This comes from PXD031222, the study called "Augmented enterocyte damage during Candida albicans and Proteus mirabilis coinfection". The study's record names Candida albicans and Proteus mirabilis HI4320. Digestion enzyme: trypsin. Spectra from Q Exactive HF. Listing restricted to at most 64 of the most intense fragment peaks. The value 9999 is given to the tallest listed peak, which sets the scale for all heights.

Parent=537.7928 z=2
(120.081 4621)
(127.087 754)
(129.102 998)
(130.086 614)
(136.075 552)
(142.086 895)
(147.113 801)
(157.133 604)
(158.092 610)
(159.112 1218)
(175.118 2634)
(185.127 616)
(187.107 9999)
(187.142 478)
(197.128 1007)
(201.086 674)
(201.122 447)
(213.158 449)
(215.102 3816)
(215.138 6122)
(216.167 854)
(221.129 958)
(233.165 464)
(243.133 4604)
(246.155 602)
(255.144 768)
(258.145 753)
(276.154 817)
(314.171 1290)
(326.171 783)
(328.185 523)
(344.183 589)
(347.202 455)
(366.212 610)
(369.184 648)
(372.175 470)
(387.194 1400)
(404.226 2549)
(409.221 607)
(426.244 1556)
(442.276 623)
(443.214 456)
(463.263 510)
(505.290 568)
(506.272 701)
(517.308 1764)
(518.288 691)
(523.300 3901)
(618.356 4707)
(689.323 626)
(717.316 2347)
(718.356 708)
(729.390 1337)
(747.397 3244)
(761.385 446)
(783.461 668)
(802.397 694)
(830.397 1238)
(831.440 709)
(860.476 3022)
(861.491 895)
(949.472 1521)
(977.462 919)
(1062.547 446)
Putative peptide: DVLETLGTAR
How sure: 0.99
Mods: none
Calculated mass: 1073.5717 Da
Precursor mass error: -0.6 ppm
Intensity explained: 41%
Backbone bonds with an ion: 8 of 9
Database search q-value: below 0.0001
Protein: UPF0301 protein PMI0339 (PMI0339, B4EUS1)
Protein's organism: Proteus mirabilis
Residues whose order the peaks leave open: D1-V2
Interpreted peaks: y1 +R 175.118; y2 +A 246.155; y3 +T 347.202; y4 +G 404.226; y5 +L 517.308; y6 +T 618.356; y7 +E 747.397; y8 +L 860.476; b2 +DV 215.102; b3 +L 328.185; y1-NH3 158.092; y4-NH3 387.194; y7-H2O 729.390; a2 187.107; internal LET-H2O 326.171; internal LET 344.183
Further peaks fit a co-eluting peptide: RNETSELFIPPGPR (3+, m/z 538.29): y4 426.244; y5 523.300; b6 717.316; b7 830.397; b8 977.462